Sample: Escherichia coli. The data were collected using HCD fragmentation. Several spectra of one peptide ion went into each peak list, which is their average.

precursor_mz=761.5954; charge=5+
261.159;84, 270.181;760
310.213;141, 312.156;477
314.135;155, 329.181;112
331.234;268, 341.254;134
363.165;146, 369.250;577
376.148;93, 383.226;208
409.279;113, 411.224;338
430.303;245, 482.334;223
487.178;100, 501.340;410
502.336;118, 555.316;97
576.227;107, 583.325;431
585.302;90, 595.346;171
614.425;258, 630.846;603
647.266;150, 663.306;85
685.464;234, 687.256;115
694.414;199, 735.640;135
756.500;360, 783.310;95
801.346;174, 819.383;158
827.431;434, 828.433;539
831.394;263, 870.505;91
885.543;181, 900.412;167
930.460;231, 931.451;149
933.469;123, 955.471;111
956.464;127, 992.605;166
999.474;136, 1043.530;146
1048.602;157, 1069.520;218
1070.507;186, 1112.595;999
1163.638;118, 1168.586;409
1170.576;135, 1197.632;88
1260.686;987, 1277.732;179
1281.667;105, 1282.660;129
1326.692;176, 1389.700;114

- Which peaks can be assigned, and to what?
  y3 +LKA 331.234
y4 +V 430.303
y5 +A 501.340
y6 +L 614.425
y7 +A 685.464
y8 +A 756.500
y9 +E 885.543
y10 +Y 1048.602
y11 +D 1163.638
y12 +P 1260.686
y12++ 630.846
b3 +AVV 270.181
b4 +V 369.250
b5 +I 482.334
b9 955.471
b10 +N 1069.520
b11 +V 1168.586
b12 +I 1281.667
a4 341.254
internal-IF 261.159
internal-SQL 329.181
internal-FSQ 363.165
internal-PDY 376.148
internal-PDYEA 576.227
internal-PDYEAA 647.266
y5 isotope 502.336
b9 isotope 956.464
b10 isotope 1070.507
b12 isotope 1282.660

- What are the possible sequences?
  AVVVIDENDNVIFSQLVDEITTEPDYEAALAVLKA, very high

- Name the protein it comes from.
  Thiol peroxidase (tpx, P0A862), residues 134 to 168.

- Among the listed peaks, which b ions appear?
  b3, b4, b5, b9, b10, b11 and b12.

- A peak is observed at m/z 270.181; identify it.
  The ion b3 accounts for m/z 270.181: the first 3 residues (AVV), charge 1+.

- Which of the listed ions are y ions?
  y3, y4, y5, y6, y7, y8, y9, y10, y11 and y12.